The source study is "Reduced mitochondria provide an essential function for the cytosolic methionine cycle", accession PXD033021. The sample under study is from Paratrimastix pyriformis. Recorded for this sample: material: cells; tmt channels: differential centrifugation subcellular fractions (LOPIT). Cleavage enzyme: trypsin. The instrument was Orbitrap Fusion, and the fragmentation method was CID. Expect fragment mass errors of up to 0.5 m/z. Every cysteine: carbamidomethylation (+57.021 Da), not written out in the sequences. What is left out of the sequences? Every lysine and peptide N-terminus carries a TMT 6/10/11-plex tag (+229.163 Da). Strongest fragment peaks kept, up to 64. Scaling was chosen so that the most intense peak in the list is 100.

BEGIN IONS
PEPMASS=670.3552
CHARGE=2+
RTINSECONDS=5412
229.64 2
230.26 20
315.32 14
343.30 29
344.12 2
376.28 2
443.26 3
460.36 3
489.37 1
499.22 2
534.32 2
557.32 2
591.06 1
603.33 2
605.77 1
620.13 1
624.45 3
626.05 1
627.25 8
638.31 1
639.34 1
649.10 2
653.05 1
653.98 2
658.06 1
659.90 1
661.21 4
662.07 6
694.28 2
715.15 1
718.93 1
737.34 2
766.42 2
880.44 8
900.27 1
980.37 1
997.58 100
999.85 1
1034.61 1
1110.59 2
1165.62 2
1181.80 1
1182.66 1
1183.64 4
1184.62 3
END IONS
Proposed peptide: IPYYNPGMR
Confidence: 99%
Bond coverage: 3 of 8
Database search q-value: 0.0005
From protein: Fructose-1-phosphate kinase (PAPYR_2882, A0ABQ8UNA9)
Organism: Paratrimastix pyriformis
Observed mass: 1338.696 Da
Matched peaks: 997.58 -> y8 | 343.30 -> b1 | 315.32 -> a1 | 880.44 -> b5 | 460.36 -> y4 | 443.26 -> y4-NH3 | 1165.62 -> b8